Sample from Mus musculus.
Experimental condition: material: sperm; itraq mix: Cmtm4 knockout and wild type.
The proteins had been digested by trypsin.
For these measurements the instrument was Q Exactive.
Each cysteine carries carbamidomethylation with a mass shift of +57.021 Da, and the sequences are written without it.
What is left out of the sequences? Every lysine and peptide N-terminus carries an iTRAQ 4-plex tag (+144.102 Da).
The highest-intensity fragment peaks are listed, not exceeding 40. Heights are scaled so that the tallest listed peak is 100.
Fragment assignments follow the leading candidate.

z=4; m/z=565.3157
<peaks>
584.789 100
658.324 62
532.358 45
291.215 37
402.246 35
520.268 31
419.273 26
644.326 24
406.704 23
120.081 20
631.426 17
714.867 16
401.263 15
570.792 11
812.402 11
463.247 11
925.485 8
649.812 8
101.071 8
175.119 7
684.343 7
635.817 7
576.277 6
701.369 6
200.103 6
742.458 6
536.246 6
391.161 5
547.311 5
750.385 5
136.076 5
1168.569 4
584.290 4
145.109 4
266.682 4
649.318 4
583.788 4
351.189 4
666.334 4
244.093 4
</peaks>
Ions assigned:
- y1 +K, 291.22
- y2 +Q, 419.27
- y3 +L, 532.36
- y3 2+, 266.68
- y4 +V, 631.43
- b5, 684.34
- b6 +Q, 812.40
- b6 2+, 406.70
- b7 +L, 925.49
- b7 2+, 463.25
- b8 2+ +N, 520.27
- b9 +E, 1168.57
- b9 2+, 584.79
- b10 2+ +F, 658.32
- b11 2+ +L, 714.87
- b12 2+ +A, 750.39
- y2-H2O, 401.26
- y2-NH3, 402.25
- y5-NH3, 742.46
- b5-H2O, 666.33
- b9-NH3 2+, 576.28
- b10-H2O 2+, 649.32
- b10-NH3 2+, 649.81
- internal-AQ, 200.10
- internal-NE, 244.09
- internal-NEF, 391.16
- Imm-Q, 101.07
- Imm-F, 120.08
- cleaved tag, 145.11
Call: DLSSHQLNEFLAQVLQK - 99%
Share of listed intensity explained: 86% | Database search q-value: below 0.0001 | From protein: Leukotriene A-4 hydrolase (Lta4h, P24527)